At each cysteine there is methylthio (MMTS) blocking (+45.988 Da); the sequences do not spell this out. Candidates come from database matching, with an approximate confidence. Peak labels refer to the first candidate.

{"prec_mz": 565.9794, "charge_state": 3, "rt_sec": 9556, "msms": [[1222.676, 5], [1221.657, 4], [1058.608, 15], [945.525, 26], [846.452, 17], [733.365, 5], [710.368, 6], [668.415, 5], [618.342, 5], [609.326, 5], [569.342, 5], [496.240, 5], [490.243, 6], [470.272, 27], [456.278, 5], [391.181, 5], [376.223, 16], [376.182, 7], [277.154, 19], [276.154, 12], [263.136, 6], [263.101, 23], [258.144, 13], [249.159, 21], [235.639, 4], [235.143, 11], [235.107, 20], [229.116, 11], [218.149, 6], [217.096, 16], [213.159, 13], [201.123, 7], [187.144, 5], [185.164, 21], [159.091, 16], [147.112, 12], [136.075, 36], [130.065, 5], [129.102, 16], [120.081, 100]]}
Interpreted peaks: y1 +K = 147.112 | y2 +E = 276.154 | y3 +D = 391.181 | y4 +V = 490.243 | y5 +K = 618.342 | y6 +D = 733.365 | y7 +L = 846.452 | y8 +V = 945.525 | y9 +L = 1058.608 | y10 +Y = 1221.657 | b2 +FD = 263.101 | b3 +L = 376.182 | y1-H2O = 129.102 | y2-H2O = 258.144 | y2-NH3 2+ = 130.065 | a2 = 235.107 | int LV-CO = 185.164 | int DL-CO = 201.123 | int LV = 213.159 | int DL = 229.116 | int VY-CO = 235.143 | int YL-CO = 249.159 | int VY = 263.136 | int YL = 277.154 | int LVY = 376.223 | int VLDK = 456.278 | Imm-F = 120.081 | Imm-Y = 136.075
Suggested sequence: FDLVYLVLDKVDEK
Chance of being right: 0.99
Runners-up: none in contention
Calculated mass: 1694.9131 Da
Precursor error: +1.9 ppm
Matched intensity: 81%
Bond coverage: 12 of 13
From protein: DNA replication licensing factor MCM4 (MCM4, P30665)
Protein's organism: Saccharomyces cerevisiae
Residues whose order the peaks leave open: F1-D2

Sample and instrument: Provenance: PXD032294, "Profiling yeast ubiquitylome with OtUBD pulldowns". The sample under study is from Saccharomyces cerevisiae. Sample conditions: material: whole cell lysate, affinity pulldown eluate; medium: YPD; time: mid-exponential phase. The digestion used trypsin. Recorded on Q Exactive.